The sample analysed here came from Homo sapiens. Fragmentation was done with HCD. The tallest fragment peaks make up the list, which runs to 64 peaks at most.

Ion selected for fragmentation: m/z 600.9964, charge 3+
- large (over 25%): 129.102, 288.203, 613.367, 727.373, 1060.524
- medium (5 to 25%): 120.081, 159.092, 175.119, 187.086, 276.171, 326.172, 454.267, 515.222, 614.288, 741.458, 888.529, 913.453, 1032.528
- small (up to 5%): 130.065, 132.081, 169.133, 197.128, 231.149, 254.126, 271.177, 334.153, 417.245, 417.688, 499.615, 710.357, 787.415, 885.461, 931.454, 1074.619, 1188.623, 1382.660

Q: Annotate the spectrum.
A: 120.081 -> Imm-F, 159.092 -> Imm-W, 169.133 -> PV-CO internal, 175.119 -> y_1, 197.128 -> PV internal, 254.126 -> b_2-NH3, 271.177 -> y_2-NH3, 276.171 -> FK internal, 288.203 -> y_2, 326.172 -> PVE internal, 334.153 -> WF internal, 417.245 -> y_3, 454.267 -> KPVE internal, 515.222 -> b_4, 613.367 -> y_5, 614.288 -> b_5, 727.373 -> b_6, 741.458 -> y_6, 885.461 -> a_7, 888.529 -> y_7, 913.453 -> b_7, 1032.528 -> a_8, 1060.524 -> b_8, 1074.619 -> y_8, 1188.623 -> b_9

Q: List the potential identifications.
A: NREDVLWFKPVELR
Reliability: firm, 99%